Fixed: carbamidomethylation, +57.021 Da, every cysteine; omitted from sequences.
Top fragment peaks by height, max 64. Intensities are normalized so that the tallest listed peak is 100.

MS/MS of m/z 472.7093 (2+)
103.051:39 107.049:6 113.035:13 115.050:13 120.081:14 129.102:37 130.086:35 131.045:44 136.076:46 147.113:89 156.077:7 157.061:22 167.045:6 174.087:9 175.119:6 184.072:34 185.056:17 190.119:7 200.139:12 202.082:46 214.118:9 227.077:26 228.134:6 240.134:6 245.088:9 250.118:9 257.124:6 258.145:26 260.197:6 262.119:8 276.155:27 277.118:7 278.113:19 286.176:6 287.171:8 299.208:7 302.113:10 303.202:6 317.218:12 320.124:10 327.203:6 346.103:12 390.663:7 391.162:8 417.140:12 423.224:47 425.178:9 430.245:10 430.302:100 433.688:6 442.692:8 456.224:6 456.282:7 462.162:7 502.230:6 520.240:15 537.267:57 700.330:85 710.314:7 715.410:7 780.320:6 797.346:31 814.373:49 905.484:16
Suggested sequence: [Carbamyl]-SNYNFEK
Match confidence: 99%
Formula: C41H57N11O15 | Calculated mass: 943.4036 Da | Precursor mass error: +0.5 ppm | Matched intensity: 58% | Cleavages seen: 6 of 6 | Protein's organism: Homo sapiens | Residues whose order the peaks leave open: none
Labelled peaks: 103.051 (a1) | 120.081 (immonium F) | 129.102 (y1-H2O) | 130.086 (y1-NH3) | 131.045 (b1) | 136.076 (immonium Y) | 147.113 (y1) | 227.077 (b2-H2O) | 245.088 (b2) | 250.118 (internal NY-CO) | 258.145 (y2-H2O) | 262.119 (internal NF) | 276.155 (y2) | 277.118 (internal FE) | 278.113 (internal NY) | 391.162 (internal NFE) | 423.224 (y3) | 520.240 (y4-NH3) | 537.267 (y4) | 700.330 (y5) | 797.346 (y6-NH3) | 814.373 (y6)

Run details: This one is from Homo sapiens. Sample conditions: material: cells; strain: 143B.TK- and its rho0 derivative (mixed); method: SILAC labelling, Q Exactive; silac mix: rho0 cells versus parental 143B.TK- cells. The protease used was trypsin. The fragments were produced by HCD.